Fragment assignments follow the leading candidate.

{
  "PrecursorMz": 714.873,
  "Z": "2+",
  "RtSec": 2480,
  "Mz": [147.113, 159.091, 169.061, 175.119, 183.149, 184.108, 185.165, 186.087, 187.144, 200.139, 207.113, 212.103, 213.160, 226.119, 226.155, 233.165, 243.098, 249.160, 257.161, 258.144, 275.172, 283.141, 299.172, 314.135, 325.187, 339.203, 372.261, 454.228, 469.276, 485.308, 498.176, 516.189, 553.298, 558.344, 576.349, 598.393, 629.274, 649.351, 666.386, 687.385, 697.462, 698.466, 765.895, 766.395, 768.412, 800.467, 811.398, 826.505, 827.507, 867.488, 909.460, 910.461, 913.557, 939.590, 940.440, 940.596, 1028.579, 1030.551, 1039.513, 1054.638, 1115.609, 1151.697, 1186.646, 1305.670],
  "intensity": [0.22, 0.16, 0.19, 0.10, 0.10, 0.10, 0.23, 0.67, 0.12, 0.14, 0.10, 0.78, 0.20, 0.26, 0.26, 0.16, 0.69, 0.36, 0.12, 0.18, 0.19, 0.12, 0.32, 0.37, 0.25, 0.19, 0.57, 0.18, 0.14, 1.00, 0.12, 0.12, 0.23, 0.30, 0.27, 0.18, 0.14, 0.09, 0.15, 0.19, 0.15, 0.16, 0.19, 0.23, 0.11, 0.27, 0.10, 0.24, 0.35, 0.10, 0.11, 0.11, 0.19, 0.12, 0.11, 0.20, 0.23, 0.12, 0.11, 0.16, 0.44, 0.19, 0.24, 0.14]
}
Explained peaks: 243.098 (b2), 372.261 (y3), 1115.609 (y9), 314.135 (b3), 558.344 (y4), 800.467 (y6), 1186.646 (y10), 1028.579 (y8), 147.113 (y1), 687.385 (y5), 913.557 (y7), 159.091 (immonium W), 629.274 (b6), 516.189 (b5)
Call: (ac)-AEASDLLEWPKK
Confidence: confident, 99%
Mods: acetylation on the N-terminus
Formula: C65H101N15O21
Calculated monoisotopic mass: 1427.7296 Da
Share of listed intensity explained: 28%
Bonds covered: 9 of 11
Neutral mass: 1427.731 Da
Likely co-fragmented peptide: IYPNIEVIPIQK/2 at m/z 713.92, with 275.172 (y2), 485.308 (y4), 598.393 (y5), 697.462 (y6), 826.505 (y7), 939.590 (y8)

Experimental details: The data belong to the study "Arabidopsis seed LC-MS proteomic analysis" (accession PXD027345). The analysed material came from Arabidopsis thaliana. Recorded for this sample: strain: Columbia-0; material: germinating seeds; genotype: wild type; extract: total protein, chloroform/methanol precipitation, tryptic digest. Proteins were digested with trypsin. Data were collected with HCD fragmentation on Q Exactive HF.